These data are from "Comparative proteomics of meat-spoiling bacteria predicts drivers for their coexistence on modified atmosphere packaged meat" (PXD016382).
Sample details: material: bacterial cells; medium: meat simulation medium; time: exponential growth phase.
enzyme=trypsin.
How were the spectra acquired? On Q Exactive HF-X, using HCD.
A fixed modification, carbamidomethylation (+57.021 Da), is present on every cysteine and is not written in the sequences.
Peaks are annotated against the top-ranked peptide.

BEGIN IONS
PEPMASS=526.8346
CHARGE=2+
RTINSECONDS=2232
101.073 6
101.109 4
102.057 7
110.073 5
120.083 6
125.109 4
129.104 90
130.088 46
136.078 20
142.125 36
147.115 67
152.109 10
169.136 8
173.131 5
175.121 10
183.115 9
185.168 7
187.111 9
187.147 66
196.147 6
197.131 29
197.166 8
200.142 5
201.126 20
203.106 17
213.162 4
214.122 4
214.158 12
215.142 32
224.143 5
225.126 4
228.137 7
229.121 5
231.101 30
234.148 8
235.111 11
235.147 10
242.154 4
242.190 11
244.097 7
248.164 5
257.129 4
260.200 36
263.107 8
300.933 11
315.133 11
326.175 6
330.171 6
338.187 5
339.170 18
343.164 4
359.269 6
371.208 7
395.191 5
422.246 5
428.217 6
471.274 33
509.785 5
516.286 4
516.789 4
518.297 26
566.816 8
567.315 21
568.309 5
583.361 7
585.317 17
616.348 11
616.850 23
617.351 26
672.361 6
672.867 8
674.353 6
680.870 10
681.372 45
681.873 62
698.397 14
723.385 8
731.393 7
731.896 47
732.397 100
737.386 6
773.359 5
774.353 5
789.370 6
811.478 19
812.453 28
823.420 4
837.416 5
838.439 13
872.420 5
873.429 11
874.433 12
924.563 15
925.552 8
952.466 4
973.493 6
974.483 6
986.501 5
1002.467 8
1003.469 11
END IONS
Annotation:
* 147.115 = y1
* 234.148 = y2
* 371.208 = y3
* 583.361 = y5
* 698.397 = y6
* 811.478 = y7
* 924.563 = y8
* 242.190 = b2
* 129.104 = y1-H2O
* 130.088 = y1-NH3
* 681.372 = y6-NH3
* 101.109 = a1
* 110.073 = imm. H
Sequence: KLIDVLHSK
Certainty: fairly confident
Runners-up: n/a
Modifications: none | Formula: C48H85N13O13 | Precursor error: +14.9 ppm | Matched intensity: 23% | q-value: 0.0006 | Protein: Lipoprotein (metQ, A0A1D2LEG8) | Species: Brochothrix thermosphacta | Order not shown by the fragments: V5-L6